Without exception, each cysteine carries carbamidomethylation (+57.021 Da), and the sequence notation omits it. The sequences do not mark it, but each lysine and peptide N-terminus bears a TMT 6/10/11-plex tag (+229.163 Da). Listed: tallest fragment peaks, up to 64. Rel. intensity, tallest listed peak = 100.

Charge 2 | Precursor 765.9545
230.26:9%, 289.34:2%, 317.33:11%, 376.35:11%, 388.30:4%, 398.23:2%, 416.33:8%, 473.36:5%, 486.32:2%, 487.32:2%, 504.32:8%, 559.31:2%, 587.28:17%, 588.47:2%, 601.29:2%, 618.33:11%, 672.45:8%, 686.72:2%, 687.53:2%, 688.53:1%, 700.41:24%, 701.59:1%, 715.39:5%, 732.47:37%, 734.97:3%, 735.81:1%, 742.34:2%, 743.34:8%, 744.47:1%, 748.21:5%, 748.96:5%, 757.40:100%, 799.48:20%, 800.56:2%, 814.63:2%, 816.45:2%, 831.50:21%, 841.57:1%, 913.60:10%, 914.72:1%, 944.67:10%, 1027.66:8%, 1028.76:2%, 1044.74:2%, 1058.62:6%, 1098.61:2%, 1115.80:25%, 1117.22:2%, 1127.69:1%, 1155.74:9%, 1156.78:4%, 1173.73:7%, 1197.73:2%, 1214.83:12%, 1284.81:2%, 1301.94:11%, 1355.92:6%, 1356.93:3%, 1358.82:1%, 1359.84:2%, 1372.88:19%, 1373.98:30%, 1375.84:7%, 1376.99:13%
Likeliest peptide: SVGNLVNNQK (confident, 99%)
PTMs: only the fixed ones
Formula: C60[13C]8H117N17[15N]2O20
Calculated monoisotopic mass: 1529.8931 Da
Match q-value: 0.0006
Protein match: Hect e3 ubiquitin (PAPYR_5914, A0ABQ8UIW6)
Measured neutral mass: 1529.894 Da
Peak annotations: 757.40 = p-H2O++, 732.47 = y4+, 1115.80 = y8+, 700.41 = b5+, 831.50 = y5+, 799.48 = b6+, 587.28 = b4+, 1214.83 = y9+, 618.33 = y3+, 317.33 = b1+, 376.35 = y1+, 913.60 = b7+, 944.67 = y6+, 1155.74 = b9+, 416.33 = b2+, 672.45 = a5+, 1027.66 = b8+, 504.32 = y2+, 1058.62 = y7+, 715.39 = y4-NH3+, 473.36 = b3+, 1156.78 = b9+ 13C, 388.30 = a2+, 1098.61 = y8-NH3+, 289.34 = a1+, 601.29 = y3-NH3+, 588.47 = b4+ 13C, 1028.76 = b8+ 13C, 800.56 = b6+ 13C, 914.72 = b7+ 13C, 701.59 = b5+ 13C

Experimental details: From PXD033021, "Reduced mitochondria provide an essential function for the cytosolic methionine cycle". Species: Paratrimastix pyriformis. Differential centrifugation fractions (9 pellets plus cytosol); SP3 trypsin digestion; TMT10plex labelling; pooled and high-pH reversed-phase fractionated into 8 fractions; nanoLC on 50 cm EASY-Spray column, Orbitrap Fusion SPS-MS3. Conditions of this sample: material: cells; tmt channels: differential centrifugation subcellular fractions (LOPIT). Digested with trypsin. The fragmentation method was CID, and the measurements were made on Orbitrap Fusion. The fragment scans are low resolution (about ±0.5 m/z).